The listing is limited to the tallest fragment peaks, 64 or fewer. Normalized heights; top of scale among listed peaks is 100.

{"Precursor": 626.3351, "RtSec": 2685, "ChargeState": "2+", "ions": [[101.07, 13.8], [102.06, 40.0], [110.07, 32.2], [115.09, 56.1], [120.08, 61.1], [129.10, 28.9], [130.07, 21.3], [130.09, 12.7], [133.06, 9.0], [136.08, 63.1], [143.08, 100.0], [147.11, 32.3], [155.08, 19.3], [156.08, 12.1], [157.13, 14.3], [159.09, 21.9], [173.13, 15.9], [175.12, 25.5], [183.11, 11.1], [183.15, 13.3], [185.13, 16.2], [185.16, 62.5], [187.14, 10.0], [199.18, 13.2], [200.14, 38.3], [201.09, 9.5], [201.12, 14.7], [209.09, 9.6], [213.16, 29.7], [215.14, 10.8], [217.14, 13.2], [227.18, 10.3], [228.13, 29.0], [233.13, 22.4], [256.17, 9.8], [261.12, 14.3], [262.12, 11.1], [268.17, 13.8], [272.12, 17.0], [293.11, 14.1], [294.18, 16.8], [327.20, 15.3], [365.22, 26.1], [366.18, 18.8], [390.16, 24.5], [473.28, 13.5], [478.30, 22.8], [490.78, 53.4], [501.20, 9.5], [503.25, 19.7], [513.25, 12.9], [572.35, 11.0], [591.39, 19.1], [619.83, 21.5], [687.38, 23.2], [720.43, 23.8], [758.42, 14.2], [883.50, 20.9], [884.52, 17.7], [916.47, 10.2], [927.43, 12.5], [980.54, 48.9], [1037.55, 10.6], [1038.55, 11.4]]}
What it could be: {"AAEPYEIIAFK": "99%"}
Mods: none | Elemental formula: C60H90N12O17 | Theoretical neutral mass: 1250.6547 Da | Share of listed intensity explained: 49% | Backbone bonds with an ion: 9 of 10 | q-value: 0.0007 | Precursor neutral mass: 1250.656 Da | Peptide ends: one end was not made by the enzyme | Order taken from the database: none
Peaks accounted for: imm. E (102.06), a2 (115.09), imm. F (120.08), y1-H2O (129.10), y1-NH3 (130.09), imm. Y (136.08), b2 (143.08), y1 (147.11), b3 (272.12), y2 (294.18), y3 (365.22), internal EPY (390.16), y4 (478.30), y8²⁺ (490.78), internal PYEI (503.25), y5 (591.39), internal PYEIIA (687.38), y6 (720.43), y7 (883.50), y8 (980.54)

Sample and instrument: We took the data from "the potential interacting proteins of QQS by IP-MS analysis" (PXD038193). The sample was obtained from Arabidopsis thaliana. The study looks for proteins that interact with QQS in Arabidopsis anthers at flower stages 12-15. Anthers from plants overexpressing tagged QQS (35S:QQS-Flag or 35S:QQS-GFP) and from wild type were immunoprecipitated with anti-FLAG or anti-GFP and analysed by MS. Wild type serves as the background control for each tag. Recorded for this sample: material: anthers; time: flower stage 12-15; genotype: QQS overexpression (35S:QQS-Flag); extract: anti-FLAG immunoprecipitation. The sample was digested using trypsin. Recorded with HCD fragmentation (instrument: LTQ).